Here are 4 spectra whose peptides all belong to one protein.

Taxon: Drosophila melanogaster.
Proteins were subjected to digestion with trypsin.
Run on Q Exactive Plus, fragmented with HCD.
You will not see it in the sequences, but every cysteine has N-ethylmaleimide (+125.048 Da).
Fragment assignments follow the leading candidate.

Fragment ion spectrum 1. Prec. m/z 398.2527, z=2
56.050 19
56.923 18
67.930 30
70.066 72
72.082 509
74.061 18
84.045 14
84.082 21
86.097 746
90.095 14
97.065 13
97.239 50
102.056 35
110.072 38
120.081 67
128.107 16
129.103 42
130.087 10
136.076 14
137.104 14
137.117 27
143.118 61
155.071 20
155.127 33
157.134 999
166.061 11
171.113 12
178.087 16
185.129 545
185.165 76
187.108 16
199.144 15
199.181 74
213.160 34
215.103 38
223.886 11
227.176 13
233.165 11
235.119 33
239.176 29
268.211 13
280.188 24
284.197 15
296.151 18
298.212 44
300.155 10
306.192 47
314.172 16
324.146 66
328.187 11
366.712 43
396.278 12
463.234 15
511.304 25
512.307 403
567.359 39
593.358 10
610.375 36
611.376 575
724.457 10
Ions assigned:
298.212	y2 +LR[Label:13C(6)15N(4)]
512.307	y4 +DV
306.192	y5++ +V
724.457	y6 +L
185.129	b2 +AL
284.197	b3 +V
611.376	b6 +DVL
157.134	a2
185.165	internal-LV-CO
187.108	internal-VD-CO
213.160	internal-LV
215.103	internal-VD
314.172	internal-VDV
328.187	internal-LVD
72.082	immonium V
86.097	immonium L/I
Match: ALVDVLR[Label:13C(6)15N(4)] (highly likely)

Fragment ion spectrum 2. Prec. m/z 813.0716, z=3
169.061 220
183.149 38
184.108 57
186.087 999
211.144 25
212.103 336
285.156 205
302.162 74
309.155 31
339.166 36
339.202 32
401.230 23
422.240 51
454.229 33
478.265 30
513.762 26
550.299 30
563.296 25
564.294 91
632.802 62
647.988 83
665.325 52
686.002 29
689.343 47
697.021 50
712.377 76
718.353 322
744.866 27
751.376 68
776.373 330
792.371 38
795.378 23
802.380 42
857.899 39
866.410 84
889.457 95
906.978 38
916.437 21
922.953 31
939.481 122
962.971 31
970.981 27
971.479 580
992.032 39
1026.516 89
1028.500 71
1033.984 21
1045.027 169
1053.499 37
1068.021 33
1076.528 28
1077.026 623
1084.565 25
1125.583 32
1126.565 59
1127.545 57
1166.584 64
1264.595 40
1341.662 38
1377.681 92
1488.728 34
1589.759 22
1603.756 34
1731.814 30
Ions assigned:
302.162	y2 +M[Oxidation]K[Label:13C(6)15N(2)]
401.230	y3 +V
564.294	y4 +Y
776.373	y6 +PD
889.457	y7 +L
1026.516	y8 +H
513.762	y8++
1125.583	y9 +V
563.296	y9++
1341.662	y11 +SE
1488.728	y12 +F
744.866	y12++
1603.756	y13 +D
802.380	y13++
1731.814	y14 +Q
866.410	y14++
922.953	y15++ +I
971.479	y16++ +P
1028.500	y17++ +N
1077.026	y18++ +P
718.353	y18+++
1126.565	y19++ +V
751.376	y19+++
186.087	b2 +GQ
285.156	b3 +V
712.377	y6-CH4SO
857.899	y14-NH3++
939.481	y16-CH4SO++
962.971	y16-NH3++
1045.027	y18-CH4SO++
1068.021	y18-H2O++
169.061	b2-NH3
183.149	internal-PI-CO
184.108	internal-PN-CO
211.144	internal-PI
212.103	internal-PN
309.155	internal-PNP
339.202	internal-PIQ
422.240	internal-PNPI
454.229	internal-PIQD
550.299	internal-PNPIQ
665.325	internal-PNPIQD
Match: GQVPNPIQDFSEVHLPDYVM[Oxidation]K[Label:13C(6)15N(2)] (almost certain)

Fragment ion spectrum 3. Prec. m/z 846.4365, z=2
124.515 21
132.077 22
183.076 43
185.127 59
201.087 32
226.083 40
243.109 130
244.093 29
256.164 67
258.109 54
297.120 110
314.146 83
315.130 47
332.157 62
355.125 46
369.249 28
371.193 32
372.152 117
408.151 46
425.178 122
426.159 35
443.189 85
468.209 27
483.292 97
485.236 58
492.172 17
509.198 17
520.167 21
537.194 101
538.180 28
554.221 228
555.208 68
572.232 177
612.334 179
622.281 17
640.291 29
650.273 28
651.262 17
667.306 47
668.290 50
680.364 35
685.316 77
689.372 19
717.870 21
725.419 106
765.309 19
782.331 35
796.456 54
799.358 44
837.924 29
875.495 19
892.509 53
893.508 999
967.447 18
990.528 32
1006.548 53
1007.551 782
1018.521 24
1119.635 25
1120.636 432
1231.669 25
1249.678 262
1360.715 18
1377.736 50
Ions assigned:
185.127	y1 +R[Label:13C(6)15N(4)]
256.164	y2 +A
369.249	y3 +L
483.292	y4 +N
612.334	y5 +E
725.419	y6 +L
796.456	y7 +A
893.508	y8 +P
1007.551	y9 +N
1120.636	y10 +I
1249.678	y11 +E
1377.736	y12 +Q
689.372	y12++
201.087	b2 +EA
315.130	b3 +N
443.189	b4 +Q
572.232	b5 +E
685.316	b6 +I
799.358	b7 +N
967.447	b9 +PA
875.495	y8-H2O
990.528	y9-NH3
1231.669	y11-H2O
1360.715	y12-NH3
680.364	y12-H2O++
183.076	b2-H2O
297.120	b3-H2O
425.178	b4-H2O
426.159	b4-NH3
554.221	b5-H2O
555.208	b5-NH3
667.306	b6-H2O
668.290	b6-NH3
782.331	b7-NH3
837.924	prec-NH3++
226.083	internal-EN-H2O
243.109	internal-NQ
244.093	internal-EN
258.109	internal-QE
314.146	internal-ANQ
371.193	internal-QEI
372.152	internal-NQE
485.236	internal-NQEI
Match: EANQEINPALENLAR[Label:13C(6)15N(4)] (almost certain)

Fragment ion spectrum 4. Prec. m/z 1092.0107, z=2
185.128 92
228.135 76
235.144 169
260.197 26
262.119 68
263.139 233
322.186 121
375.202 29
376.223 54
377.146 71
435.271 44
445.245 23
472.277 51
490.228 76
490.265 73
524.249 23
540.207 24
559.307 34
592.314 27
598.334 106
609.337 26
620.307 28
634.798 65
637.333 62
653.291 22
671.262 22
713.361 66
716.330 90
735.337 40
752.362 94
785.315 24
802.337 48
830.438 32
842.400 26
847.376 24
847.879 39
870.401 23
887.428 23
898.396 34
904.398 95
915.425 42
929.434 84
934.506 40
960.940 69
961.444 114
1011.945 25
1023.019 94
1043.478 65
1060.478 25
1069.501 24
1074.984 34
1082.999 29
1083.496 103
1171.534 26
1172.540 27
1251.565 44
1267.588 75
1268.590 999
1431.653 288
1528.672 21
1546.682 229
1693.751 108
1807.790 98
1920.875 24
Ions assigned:
185.128	y1 +R[Label:13C(6)15N(4)]
322.186	y2 +H
435.271	y3 +I
598.334	y4 +Y
713.361	y5 +D
842.400	y6 +E
929.434	y7 +S
1043.478	y8 +N
1171.534	y9 +Q
1268.590	y10 +P
634.798	y10++
1431.653	y11 +Y
716.330	y11++
1546.682	y12 +D
1693.751	y13 +F
847.376	y13++
1807.790	y14 +N
904.398	y14++
1920.875	y15 +I
960.940	y15++
263.139	b2 +YV
376.223	b3 +I
490.265	b4 +N
637.333	b5 +F
752.362	b6 +D
915.425	b7 +Y
1251.565	y10-NH3
1528.672	y12-H2O
620.307	b5-NH3
735.337	b6-NH3
898.396	b7-NH3
235.144	a2
609.337	a5
887.428	a7
1082.999	prec-H2O++
1083.496	prec-NH3++
228.135	internal-IN
262.119	internal-NF
375.202	internal-INF
377.146	internal-NFD
490.228	internal-INFD
540.207	internal-NFDY
671.262	internal-PQNSED
847.879	y13++ isotope
961.444	y15++ isotope
1172.540	y9 isotope
Match: YVINFDYPQNSEDYIHR[Label:13C(6)15N(4)] (almost certain)

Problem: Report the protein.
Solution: ATP-dependent RNA helicase p62 (Rm62, P19109).

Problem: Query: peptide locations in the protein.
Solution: GQVPNPIQDFSEVHLPDYVMK (274-294), YVINFDYPQNSEDYIHR (601-617), ALVDVLR (644-650), EANQEINPALENLAR (651-665).

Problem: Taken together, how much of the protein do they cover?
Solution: The peptides include 60 of the 719 residues of the protein (8%).